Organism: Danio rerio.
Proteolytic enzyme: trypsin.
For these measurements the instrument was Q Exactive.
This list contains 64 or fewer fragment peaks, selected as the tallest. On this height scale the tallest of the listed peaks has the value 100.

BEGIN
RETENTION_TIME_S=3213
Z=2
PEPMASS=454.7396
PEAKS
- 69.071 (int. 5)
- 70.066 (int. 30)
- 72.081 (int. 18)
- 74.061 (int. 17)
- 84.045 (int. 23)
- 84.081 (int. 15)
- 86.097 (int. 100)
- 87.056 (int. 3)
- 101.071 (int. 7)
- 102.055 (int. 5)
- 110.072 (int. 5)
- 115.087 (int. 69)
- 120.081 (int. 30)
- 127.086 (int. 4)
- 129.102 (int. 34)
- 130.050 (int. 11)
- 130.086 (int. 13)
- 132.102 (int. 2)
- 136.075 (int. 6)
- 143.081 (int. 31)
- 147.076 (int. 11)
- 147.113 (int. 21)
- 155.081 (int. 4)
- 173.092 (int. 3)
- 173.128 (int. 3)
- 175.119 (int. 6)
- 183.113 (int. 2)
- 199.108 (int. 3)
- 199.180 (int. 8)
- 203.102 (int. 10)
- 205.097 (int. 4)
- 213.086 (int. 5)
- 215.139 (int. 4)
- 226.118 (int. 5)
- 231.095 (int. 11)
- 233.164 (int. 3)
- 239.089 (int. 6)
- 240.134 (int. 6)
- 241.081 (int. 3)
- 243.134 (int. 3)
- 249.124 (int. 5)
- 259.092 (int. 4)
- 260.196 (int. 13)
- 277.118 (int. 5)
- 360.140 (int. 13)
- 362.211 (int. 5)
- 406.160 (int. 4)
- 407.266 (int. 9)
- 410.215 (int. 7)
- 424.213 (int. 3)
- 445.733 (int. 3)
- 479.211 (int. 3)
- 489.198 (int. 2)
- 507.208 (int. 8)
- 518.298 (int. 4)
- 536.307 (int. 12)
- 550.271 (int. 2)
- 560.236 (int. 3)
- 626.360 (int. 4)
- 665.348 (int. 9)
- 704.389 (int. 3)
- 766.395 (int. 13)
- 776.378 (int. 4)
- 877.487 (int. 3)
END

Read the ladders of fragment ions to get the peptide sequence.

The neutral mass calculated from the precursor m/z 454.7396 and charge 2+ is 907.465 Da.

The y-ion series, read from the C-terminus, with a start of 19.018 (water plus a proton):
y1 147.113: +128.095 = K
y2 260.196: +113.083 = L/I
y3 407.266: +147.070 = F
y4 536.307: +129.041 = E
y5 665.348: +129.041 = E
y6 766.395: +101.047 = T
The last y ion falls 142.08 short of MH+, which corresponds to maybe A + A

These steps get as far as [142.08]TEEFLK, leaving the gaps open. I and L are not distinguished.

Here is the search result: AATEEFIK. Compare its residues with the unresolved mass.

142.08 = AA (calculated 142.074)
Calculated mass 907.465 Da; observed 907.465 Da.

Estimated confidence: confident
Peak identities:
- 74.061: immonium T
- 84.045: immonium E-H2O
- 84.081: immonium K-NH3
- 86.097: immonium L/I
- 102.055: immonium E
- 115.087: a2
- 120.081: immonium F
- 129.102: y1-H2O
- 130.086: y1-NH3
- 143.081: b2
- 147.113: y1
- 155.081: internal AT-H2O
- 173.092: internal AT
- 226.118: b3-H2O
- 241.081: internal EE-H2O
- 249.124: internal EF-CO
- 259.092: internal EE
- 260.196: y2
- 277.118: internal EF
- 360.140: internal TEE
- 406.160: internal EEF
- 407.266: y3
- 410.215: y7-H2O(2+)
- 445.733: p-H2O(2+)
- 507.208: internal TEEF
- 518.298: y4-H2O
- 536.307: y4
- 665.348: y5
- 766.395: y6